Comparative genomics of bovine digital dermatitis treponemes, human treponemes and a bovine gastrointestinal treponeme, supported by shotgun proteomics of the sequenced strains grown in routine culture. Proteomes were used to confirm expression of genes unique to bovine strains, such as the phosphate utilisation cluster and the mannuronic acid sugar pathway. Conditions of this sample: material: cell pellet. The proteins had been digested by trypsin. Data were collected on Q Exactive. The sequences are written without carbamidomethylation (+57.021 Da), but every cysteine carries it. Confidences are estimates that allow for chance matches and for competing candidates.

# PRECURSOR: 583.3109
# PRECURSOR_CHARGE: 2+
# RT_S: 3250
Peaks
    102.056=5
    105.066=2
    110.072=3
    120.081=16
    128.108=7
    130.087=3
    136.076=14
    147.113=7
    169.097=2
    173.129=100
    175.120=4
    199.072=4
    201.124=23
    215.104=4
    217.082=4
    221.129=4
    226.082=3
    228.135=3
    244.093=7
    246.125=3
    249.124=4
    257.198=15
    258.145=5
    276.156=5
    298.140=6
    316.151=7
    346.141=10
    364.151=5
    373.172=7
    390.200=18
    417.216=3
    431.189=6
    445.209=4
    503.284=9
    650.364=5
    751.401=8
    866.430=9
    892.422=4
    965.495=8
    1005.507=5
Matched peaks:
m/z 102.056: immonium E
m/z 120.081: immonium F
m/z 130.087: y1-NH3+
m/z 147.113: y1+
m/z 173.129: a2+
m/z 199.072: DT-H2O internal
m/z 201.124: b2+
m/z 215.104: VD internal
m/z 217.082: DT internal
m/z 221.129: TF-CO internal
m/z 226.082: NE-H2O internal
m/z 228.135: IN internal
m/z 244.093: NE internal
m/z 249.124: TF internal
m/z 258.145: y2-H2O+
m/z 276.156: y2+
m/z 298.140: VDT-H2O internal
m/z 316.151: VDT internal
m/z 346.141: DTF-H2O internal
m/z 364.151: DTF internal
m/z 373.172: y3-NH3+
m/z 390.200: y3+
m/z 503.284: y4+
m/z 751.401: y6+
m/z 866.430: y7+
m/z 965.495: y8+
Proposed sequence: SIVDTFINEK
Conf.: 0.99
Next best: none
Mods: none
Molecular formula: C52H84N12O18
Precursor mass error: +3.9 ppm
Bonds covered: 7 of 9
Order not fixed by the main ion series: S1-I2, T5-F6